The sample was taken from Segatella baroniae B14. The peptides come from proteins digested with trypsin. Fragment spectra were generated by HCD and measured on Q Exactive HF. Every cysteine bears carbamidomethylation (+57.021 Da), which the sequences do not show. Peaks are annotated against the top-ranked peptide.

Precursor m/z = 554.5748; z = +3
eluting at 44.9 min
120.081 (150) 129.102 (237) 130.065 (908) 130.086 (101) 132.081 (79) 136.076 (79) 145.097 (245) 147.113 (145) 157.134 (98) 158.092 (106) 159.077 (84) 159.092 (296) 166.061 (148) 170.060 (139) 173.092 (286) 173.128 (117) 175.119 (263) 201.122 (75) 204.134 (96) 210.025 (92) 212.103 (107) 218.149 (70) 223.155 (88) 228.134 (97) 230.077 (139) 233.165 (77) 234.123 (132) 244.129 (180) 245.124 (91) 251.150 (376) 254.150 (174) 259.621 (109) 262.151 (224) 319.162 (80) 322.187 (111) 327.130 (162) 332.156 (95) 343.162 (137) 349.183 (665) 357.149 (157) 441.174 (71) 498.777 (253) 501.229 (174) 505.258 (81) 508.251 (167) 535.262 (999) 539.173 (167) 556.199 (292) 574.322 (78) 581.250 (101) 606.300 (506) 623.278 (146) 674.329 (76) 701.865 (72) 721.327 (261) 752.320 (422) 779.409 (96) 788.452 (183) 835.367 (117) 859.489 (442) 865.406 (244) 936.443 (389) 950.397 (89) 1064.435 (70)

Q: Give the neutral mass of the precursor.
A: 1660.703 Da [(m/z − 1.00728) × 3].

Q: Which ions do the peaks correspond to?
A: 175.119 (y1) | 262.151 (y2) | 349.183 (y3) | 535.262 (y4) | 606.300 (y5) | 721.327 (y6) | 835.367 (y7) | 950.397 (y8) | 1064.435 (y9) | 581.250 (y10^2+) | 752.320 (y13^2+) | 159.077 (b2) | 501.229 (b5) | 158.092 (y1-17) | 245.124 (y2-17) | 332.156 (y3-17) | 259.621 (y4-17^2+) | 254.150 (b3-18) | 327.130 (int(NDP)) | 343.162 (int(IND)) | 441.174 (int(NDPN)) | 556.199 (int(PNDND)) | 159.092 (Imm-W)

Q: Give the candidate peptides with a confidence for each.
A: ASINDPNDNDAWSSR
Match probability: 99%
Apparently also in the isolation window: LHATLGADIAK [z=2] - 147.113 (y1) | 218.149 (y2) | 251.150 (b2) | 322.187 (b3) | 574.322 (y6) | 779.409 (b8) | 788.452 (y8) | 859.489 (y9)